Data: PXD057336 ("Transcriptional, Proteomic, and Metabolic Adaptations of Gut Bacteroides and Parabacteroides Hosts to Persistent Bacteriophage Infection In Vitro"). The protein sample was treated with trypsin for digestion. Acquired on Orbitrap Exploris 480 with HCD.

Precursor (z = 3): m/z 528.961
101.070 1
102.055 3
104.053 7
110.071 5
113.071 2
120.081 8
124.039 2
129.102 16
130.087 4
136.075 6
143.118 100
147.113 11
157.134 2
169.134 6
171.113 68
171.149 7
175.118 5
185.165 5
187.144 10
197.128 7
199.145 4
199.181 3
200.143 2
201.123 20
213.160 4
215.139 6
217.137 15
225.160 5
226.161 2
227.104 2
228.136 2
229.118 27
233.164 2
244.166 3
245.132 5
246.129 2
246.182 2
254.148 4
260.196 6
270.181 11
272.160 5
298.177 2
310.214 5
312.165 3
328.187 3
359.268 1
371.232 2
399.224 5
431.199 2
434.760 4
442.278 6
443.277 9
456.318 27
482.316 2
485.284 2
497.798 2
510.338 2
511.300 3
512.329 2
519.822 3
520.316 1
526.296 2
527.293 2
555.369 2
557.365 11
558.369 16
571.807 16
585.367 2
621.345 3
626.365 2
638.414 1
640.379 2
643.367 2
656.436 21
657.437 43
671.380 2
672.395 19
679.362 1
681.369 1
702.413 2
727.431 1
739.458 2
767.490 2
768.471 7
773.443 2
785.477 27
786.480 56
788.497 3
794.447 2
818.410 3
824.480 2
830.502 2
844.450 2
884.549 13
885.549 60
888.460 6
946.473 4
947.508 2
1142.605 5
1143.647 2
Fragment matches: [(147.113, "y1"), (946.473, "y8"), (1142.605, "y10"), (571.807, "y10++"), (621.345, "y11++"), (727.431, "y13++"), (485.284, "y13+++"), (245.132, "b2"), (443.277, "b4"), (767.490, "b7"), (129.102, "y1-H2O"), (130.087, "y1-NH3"), (371.232, "y3-H2O"), (217.137, "a2"), (102.055, "immonium E"), (104.053, "immonium M")]
Ranked matches:
#1 MIVVPVKEGENIEK, 0.90
Calculated monoisotopic mass: 1583.8593 Da
Explained intensity: 13%
Backbone bonds with an ion: 7 of 13
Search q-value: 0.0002
Order not shown by the fragments: P5-V6, E8-E13
Probably mixed in: AVVEVTPVLK (2+, m/z 527.83): b2 171.113, y2 260.196, b3 270.181, y3 359.268, b4 399.224, y4 456.318, y5 557.365, y6 656.436, y7 785.477, y8 884.549